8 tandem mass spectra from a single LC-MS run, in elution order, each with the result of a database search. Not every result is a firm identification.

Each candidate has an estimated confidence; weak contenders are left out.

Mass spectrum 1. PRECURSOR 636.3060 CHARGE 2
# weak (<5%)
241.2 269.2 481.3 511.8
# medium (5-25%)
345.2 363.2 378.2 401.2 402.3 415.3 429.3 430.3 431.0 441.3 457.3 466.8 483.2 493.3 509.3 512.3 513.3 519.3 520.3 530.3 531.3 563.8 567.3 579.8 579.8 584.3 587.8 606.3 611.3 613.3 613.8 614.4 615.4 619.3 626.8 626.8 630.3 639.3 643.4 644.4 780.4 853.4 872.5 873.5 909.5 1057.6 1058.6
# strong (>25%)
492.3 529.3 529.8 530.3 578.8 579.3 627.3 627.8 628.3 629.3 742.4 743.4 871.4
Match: DVK[Carboxymethyl]EIHEESK (medium, 75%)
Assigned peaks:
mz,ion
363.2,y3
492.3,y4
629.3,y5
742.4,y6
871.4,y7
1057.6,y8
529.3,y8^2
578.8,y9^2
401.2,b3
530.3,b4
643.4,b5
780.4,b6
909.5,b7
345.2,y3-18
611.3,y5-18
853.4,y7-18
512.3,b4-18
513.3,b4-17
615.4,a5
627.3,precursor-18^2
493.3,y4 isotope
630.3,y5 isotope
743.4,y6 isotope
872.5,y7 isotope
1058.6,y8 isotope

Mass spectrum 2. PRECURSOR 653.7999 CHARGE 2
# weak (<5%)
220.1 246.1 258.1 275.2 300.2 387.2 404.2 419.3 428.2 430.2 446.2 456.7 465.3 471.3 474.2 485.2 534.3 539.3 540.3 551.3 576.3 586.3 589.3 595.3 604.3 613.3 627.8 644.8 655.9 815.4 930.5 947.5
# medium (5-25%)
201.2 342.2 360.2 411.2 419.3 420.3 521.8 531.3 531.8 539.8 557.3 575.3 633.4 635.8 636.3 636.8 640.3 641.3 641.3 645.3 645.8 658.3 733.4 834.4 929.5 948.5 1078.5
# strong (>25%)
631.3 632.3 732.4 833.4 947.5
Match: EVMNTTPDGSGAK (high, 99%)
Formula: C52H87N15O22S
Precursor error: -1.4 ppm
Intensity explained: 57%
Assigned peaks:
mz,ion
275.2,y3
419.3,y5
534.3,y6
631.3,y7
732.4,y8
833.4,y9
947.5,y10
1078.5,y11
539.8,y11^2
589.3,y12^2
360.2,b3
474.2,b4
575.3,b5
258.1,y3-17
613.3,y7-18
815.4,y9-18
929.5,y10-18
342.2,b3-18
557.3,b5-18
658.3,b6-18
446.2,a4
644.8,precursor-18^2
632.3,y7 isotope
834.4,y9 isotope

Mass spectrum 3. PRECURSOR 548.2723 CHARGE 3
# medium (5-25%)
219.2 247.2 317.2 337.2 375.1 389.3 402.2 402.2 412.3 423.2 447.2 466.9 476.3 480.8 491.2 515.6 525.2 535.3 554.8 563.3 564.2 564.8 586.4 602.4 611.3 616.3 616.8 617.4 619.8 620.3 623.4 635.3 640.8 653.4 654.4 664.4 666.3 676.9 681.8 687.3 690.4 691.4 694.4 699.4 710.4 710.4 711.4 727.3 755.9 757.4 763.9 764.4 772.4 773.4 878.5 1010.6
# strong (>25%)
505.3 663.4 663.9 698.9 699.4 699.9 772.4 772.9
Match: VFASNDGGK[Carbamidomethyl]SFSEIK (medium, 70%)
Assigned peaks:
mz,ion
389.3,y3
476.3,y4
623.4,y5
710.4,y6
505.3,y9^2
619.8,y11^2
663.4,y12^2
698.9,y13^2
772.4,y14^2
247.2,b2
616.3,b6-18
219.2,a2
711.4,y6 isotope

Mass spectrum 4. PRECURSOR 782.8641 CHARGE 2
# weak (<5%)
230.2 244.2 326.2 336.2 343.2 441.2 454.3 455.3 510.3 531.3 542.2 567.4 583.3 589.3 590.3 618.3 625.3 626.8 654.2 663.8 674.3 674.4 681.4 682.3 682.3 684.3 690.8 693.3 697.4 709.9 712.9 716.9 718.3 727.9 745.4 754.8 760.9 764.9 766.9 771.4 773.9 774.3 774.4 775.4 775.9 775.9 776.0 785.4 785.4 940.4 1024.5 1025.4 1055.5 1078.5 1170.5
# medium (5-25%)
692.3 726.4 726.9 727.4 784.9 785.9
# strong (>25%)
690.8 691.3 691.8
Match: IAPIDDNENELHGQ (fairly high, 90%)
Formula: C65H101N19O26
Precursor error: -1.8 ppm
Intensity explained: 34%
Assigned peaks:
mz,ion
454.3,y4
583.3,y5
697.4,y6
1170.5,y10
690.8,y12^2
726.4,y13^2
510.3,b5

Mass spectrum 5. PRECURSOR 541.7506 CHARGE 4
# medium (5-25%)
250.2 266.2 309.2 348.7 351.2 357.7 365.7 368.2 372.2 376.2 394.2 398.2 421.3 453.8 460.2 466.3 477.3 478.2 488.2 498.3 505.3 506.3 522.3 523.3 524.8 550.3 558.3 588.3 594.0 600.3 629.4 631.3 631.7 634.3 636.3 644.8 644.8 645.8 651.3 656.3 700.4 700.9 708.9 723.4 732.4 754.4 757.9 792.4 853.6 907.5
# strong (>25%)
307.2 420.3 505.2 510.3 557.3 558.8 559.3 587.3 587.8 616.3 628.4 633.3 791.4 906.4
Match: EQQHQPQN[Deamidated]GPLDYAHIC[Carbamidomethyl]K (fairly high, 95%)
Formula: C92H138N28O31S
Precursor error: -3.3 ppm
Intensity explained: 49%
Assigned peaks:
mz,ion
307.2,y2
420.3,y3
557.3,y4
628.4,y5
791.4,y6
906.4,y7
558.8,y9^2
587.3,y10^2
644.8,y11^2
708.9,y12^2
523.3,b4
651.3,b5
524.8,b9^2
368.2,b3-18
633.3,b5-18
505.2,b4-18 or y13^3
558.3,y4 isotope
629.4,y5 isotope
792.4,y6 isotope
907.5,y7 isotope

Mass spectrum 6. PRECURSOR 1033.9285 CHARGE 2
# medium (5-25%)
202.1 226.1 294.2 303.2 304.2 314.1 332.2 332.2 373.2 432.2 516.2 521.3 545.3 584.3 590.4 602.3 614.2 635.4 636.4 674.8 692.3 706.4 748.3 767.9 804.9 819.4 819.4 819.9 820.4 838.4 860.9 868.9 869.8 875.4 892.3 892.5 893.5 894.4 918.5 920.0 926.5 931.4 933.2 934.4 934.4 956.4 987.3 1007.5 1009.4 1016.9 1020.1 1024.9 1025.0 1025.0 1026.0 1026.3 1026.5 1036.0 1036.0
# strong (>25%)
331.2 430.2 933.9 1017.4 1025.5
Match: SNEVN[Deamidated]GNNDDDADANNIFK (fairly high, 95%)
Formula: C82H123N25O38
Precursor error: -1.8 ppm
Intensity explained: 33%
Assigned peaks:
mz,ion
294.2,y2
521.3,y4
635.4,y5
706.4,y6
892.5,y8
1007.5,y9
819.4,y15^2
868.9,y16^2
202.1,b2
331.2,b3
430.2,b4
545.3,b5
602.3,b6
875.4,y8-17
314.1,b3-17
584.3,b6-18
303.2,a3
1025.0,precursor-18^2
893.5,y8 isotope

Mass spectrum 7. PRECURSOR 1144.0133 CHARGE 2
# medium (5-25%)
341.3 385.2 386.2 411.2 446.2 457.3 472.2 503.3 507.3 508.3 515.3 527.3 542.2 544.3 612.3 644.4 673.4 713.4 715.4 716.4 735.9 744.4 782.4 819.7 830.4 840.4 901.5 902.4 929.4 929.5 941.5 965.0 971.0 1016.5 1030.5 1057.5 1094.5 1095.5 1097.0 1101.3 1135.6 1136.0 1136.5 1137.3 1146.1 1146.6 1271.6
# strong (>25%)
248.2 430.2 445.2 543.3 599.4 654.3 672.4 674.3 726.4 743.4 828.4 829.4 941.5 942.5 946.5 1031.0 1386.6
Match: NISDLEAGTDTNDIDNTIHQT (high, 99%)
Formula: C92H147N27O41
Precursor error: -5.6 ppm
Intensity explained: 51%
Assigned peaks:
mz,ion
248.2,y2
385.2,y3
599.4,y5
713.4,y6
828.4,y7
941.5,y8
1271.6,y11
1386.6,y12
929.4,y17^2
1030.5,y19^2
430.2,b4
543.3,b5
672.4,b6
743.4,b7
901.5,b9
1016.5,b10
654.3,b6-18
726.4,b7-17
782.4,b8-18
515.3,a5
644.4,a6
715.4,a7
544.3,b5 isotope
829.4,y7 isotope
902.4,b9 isotope

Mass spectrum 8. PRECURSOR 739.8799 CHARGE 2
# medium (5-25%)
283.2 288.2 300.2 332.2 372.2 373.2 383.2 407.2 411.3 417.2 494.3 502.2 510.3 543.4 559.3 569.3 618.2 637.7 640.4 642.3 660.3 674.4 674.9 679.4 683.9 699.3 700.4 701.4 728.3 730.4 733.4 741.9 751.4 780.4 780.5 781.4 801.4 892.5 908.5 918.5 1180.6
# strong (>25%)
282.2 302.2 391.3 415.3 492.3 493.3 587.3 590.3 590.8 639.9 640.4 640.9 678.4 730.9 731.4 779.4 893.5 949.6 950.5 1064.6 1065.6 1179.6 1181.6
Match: ISVDN[Deamidated]GLTWTMLK (high, 98%)
Formula: C66H107N15O21S
Precursor error: -2.3 ppm
Intensity explained: 58%
Assigned peaks:
mz,ion
391.3,y3
492.3,y4
678.4,y5
779.4,y6
892.5,y7
949.6,y8
1064.6,y9
1179.6,y10
590.3,y10^2
639.9,y11^2
300.2,b3
415.3,b4
587.3,b6
700.4,b7
801.4,b8
373.2,y3-18
282.2,b3-18
569.3,b6-18
502.2,a5
559.3,a6
730.9,precursor-18^2
493.3,y4 isotope
679.4,y5 isotope
780.4,y6 isotope
950.5,y8 isotope
1180.6,y10 isotope

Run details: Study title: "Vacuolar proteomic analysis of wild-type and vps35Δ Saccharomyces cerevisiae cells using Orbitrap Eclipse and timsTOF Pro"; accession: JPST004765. Organism: Saccharomyces cerevisiae. Proteins were digested with trypsin. The fragment scans are low resolution (about ±0.5 m/z).